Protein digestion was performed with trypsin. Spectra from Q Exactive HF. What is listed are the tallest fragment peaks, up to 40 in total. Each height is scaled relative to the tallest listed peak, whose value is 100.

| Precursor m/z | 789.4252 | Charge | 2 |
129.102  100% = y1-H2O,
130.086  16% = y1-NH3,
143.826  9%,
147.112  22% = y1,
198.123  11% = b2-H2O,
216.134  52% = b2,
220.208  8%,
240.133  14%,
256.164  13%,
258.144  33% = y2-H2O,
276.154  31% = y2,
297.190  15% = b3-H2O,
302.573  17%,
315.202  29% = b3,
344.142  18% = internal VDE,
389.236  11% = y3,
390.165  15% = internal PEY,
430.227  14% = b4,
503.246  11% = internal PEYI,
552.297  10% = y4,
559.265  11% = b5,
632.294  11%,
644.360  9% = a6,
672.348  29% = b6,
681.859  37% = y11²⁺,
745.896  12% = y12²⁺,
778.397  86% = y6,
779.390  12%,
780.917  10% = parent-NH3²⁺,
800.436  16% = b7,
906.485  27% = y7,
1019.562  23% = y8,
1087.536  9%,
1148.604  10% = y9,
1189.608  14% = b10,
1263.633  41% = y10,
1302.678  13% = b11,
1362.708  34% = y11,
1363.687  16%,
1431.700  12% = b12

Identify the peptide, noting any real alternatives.
SKVDELKPEYIEK, high

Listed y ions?
y1, y2, y3, y4, y6, y7, y8, y9, y10, y11 and y12.

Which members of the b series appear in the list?
b2, b3, b4, b5, b6, b7, b10, b11 and b12.